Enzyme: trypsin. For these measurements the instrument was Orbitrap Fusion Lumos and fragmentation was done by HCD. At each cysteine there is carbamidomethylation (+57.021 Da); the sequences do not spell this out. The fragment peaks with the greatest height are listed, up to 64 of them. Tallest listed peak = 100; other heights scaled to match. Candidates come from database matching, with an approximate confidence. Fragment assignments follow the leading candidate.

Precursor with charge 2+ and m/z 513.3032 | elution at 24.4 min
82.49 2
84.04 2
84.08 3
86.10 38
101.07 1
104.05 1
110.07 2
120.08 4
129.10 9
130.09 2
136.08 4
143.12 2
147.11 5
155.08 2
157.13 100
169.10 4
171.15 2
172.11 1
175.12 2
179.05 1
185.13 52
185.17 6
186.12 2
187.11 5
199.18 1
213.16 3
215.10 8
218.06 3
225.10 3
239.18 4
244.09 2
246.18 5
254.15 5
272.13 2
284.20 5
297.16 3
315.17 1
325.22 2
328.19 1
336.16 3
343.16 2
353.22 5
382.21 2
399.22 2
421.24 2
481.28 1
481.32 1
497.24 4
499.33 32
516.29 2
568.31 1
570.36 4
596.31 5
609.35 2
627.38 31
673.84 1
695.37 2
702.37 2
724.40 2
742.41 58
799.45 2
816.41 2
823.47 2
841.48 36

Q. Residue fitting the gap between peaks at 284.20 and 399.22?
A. A gap of 115.02 fits aspartate (D), residue mass 115.03.

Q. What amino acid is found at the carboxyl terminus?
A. Lysine, written K.

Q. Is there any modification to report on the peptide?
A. No, none to report.

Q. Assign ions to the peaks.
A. 147.11: y_1 +K, 246.18: y_2 +V, 499.33: y_5 +PGV, 570.36: y_6 +A, 627.38: y_7 +G, 742.41: y_8 +D, 841.48: y_9 +V, 421.24: y_9²⁺, 185.13: b_2 +AL, 284.20: b_3 +V, 399.22: b_4 +D, 129.10: y_1-H2O, 130.09: y_1-NH3, 724.40: y_8-H2O, 823.47: y_9-H2O, 157.13: a_2, 155.08: int(PG), 169.10: int(AP), 185.17: int(LV-CO), 187.11: int(VD-CO), 213.16: int(LV), 215.10: int(VD), 244.09: int(DGA), 254.15: int(PGV), 272.13: int(VDG), 328.19: int(LVD), 343.16: int(VDGA), 353.22: int(PGVV), 84.08: immonium K-NH3, 86.10: immonium L/I

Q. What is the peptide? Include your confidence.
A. ALVDGAPGVVK
Estimated probability: 99%

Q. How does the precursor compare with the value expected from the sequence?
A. We calculate m/z 513.3031, so the error is +0.1 ppm.

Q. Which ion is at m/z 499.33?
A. The signal at m/z 499.33 corresponds to y_5, namely the last 5 residues (PGVVK), charge 1+.

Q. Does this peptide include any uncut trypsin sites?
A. No missed sites.

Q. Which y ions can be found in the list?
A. y1, y2, y5, y6, y7, y8 and y9.